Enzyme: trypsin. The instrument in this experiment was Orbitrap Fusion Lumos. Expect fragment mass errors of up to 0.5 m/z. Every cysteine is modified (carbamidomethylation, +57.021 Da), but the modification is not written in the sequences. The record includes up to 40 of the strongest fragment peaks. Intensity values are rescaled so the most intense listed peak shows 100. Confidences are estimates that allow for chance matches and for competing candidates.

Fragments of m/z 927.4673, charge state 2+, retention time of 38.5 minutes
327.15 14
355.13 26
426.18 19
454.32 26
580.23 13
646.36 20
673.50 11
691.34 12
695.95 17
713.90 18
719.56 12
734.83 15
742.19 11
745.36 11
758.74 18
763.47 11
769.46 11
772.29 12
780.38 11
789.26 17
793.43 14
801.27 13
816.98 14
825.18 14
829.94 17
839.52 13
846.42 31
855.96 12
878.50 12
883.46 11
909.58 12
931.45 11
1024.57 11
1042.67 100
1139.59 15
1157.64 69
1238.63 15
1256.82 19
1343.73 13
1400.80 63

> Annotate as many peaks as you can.
327.15 = a4 | 355.13 = b4 | 426.18 = a5 | 454.32 = b5 | 580.23 = b7-H2O | 646.36 = y6 | 846.42 = y8 | 1024.57 = y10-H2O | 1042.67 = y10 | 1139.59 = y11-H2O | 1157.64 = y11 | 1256.82 = y12 | 1343.73 = y13 | 1400.80 = y14

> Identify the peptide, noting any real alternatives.
(pyro)-QGDAVGSVDPVSLGELATR (99%)

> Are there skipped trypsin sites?
It has none.